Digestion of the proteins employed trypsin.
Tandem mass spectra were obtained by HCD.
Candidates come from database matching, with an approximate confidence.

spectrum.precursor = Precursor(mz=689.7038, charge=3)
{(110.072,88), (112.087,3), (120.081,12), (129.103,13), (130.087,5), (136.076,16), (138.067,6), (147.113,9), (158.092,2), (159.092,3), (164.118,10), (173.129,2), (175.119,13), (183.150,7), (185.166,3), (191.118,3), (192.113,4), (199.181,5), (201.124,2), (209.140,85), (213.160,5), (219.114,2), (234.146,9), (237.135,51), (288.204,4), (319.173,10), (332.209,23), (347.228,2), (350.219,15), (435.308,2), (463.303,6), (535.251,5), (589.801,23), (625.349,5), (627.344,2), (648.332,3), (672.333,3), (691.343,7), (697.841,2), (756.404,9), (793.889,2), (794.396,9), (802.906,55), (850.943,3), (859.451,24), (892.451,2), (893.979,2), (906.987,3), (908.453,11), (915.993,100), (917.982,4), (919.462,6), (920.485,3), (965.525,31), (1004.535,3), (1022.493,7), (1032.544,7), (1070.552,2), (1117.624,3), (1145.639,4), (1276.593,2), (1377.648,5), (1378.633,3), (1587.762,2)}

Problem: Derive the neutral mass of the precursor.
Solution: Neutral mass = 3 × (m/z − 1.00728) = 2066.090 Da.

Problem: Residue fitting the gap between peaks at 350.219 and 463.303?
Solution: A gap of 113.084 fits leucine or isoleucine (L/I), residue mass 113.084.

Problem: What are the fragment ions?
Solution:
* 110.072 = imm(H)
* 112.087 = imm(R-NH3)
* 136.076 = imm(Y)
* 158.092 = y1-NH3
* 173.129 = internal-LS-CO
* 175.119 = y1
* 185.166 = internal-VL-CO
* 201.124 = internal-LS
* 209.140 = a2
* 213.160 = internal-VL
* 237.135 = b2
* 319.173 = y3
* 332.209 = b3-H2O
* 350.219 = b3
* 435.308 = a4
* 463.303 = b4
* 535.251 = y5
* 589.801 = y10²⁺
* 648.332 = y6
* 697.841 = y12²⁺
* 794.396 = y14-NH3²⁺
* 802.906 = y14²⁺
* 850.943 = y15-NH3²⁺
* 859.451 = y15²⁺
* 906.987 = y16-H2O²⁺
* 908.453 = y8
* 915.993 = y16²⁺
* 965.525 = y17²⁺
* 1022.493 = y9
* 1276.593 = y11-NH3
* 1377.648 = y12-NH3

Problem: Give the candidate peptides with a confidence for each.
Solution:
1. HVLLPITDRNPYLSEGSR - 99%

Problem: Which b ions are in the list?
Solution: b2, b3 and b4.

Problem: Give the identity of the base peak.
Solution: m/z 915.993 represents y16²⁺, namely the last 16 residues (LLPITDRNPYLSEGSR), charge 2+.